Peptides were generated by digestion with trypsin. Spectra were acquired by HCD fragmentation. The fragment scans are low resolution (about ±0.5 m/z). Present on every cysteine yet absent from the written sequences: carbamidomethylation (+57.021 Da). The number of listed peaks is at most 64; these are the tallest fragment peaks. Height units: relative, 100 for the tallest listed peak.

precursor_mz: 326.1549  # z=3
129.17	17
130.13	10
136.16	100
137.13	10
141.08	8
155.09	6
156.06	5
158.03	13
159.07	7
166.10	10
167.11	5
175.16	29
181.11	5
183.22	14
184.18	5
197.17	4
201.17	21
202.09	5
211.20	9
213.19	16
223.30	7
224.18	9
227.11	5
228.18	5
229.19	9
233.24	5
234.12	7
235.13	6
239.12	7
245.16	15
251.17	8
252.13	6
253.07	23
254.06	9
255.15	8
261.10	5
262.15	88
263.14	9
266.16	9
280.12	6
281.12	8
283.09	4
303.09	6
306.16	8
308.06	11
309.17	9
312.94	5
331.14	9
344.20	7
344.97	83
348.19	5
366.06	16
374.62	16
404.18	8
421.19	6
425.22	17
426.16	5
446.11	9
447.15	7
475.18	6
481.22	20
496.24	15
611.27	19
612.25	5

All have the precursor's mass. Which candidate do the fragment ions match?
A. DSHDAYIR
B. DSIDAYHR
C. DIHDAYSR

DIHDAYSR, choice C. Totals of matched b and y ions: 5 for A, 3 for B and 12 for C.

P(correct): 99%
Fragment ions: 136.16: imm Y; 175.16: y1; 201.17: a2; 213.19: y3^2; 229.19: b2; 245.16: y2-NH3; 262.15: y2; 306.16: y5^2; 348.19: b3-H2O; 374.62: y6^2; 425.22: y3; 426.16: y3 M+1; 481.22: b4; 496.24: y4; 611.27: y5; 612.25: y5 M+1